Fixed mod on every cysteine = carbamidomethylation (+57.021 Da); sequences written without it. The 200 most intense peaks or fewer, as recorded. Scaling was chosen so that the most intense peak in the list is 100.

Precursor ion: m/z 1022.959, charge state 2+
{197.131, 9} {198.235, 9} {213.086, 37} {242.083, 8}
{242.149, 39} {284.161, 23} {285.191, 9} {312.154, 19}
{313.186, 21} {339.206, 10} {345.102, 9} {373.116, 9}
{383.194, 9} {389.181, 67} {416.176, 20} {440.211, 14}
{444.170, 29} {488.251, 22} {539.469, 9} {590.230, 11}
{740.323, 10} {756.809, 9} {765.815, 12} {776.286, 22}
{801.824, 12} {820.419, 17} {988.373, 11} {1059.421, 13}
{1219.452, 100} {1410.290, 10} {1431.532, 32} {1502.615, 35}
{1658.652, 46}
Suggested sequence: DGDGVADKDDACPDVAGLAAL [probable, 90%]
Formula: C83H133N23O35S
Theoretical neutral mass: 2043.9055 Da
Matched intensity: 53%
Measured neutral mass: 2043.903 Da
Specificity: one end was not made by the enzyme
Fragment assignments: 1219.452 b12; 1658.652 b17; 242.149 int AGL; 1431.532 b14; 444.170 b5; 313.186 int AGLA; 416.176 a5; 312.154 int PDV; 440.211 int PDVAG; 1059.421 b11; 988.373 b10; 740.323 b8-H2O; 373.116 int CPD; 345.102 b4; 383.194 int PDVA

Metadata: Source species: Flavobacterium johnsoniae. Sample details: strain: CJ1827 (streptomycin-resistant derivative of ATCC 17061); material: cell lysate; medium: Casitone Yeast Extract (CYE); extract: anti-GFP co-immunoprecipitation after DSSO cross-linking. Peptides were generated by digestion with trypsin. The peptides were measured on Q Exactive Plus. Charge deconvolution was applied to those fragments whose charge was readable.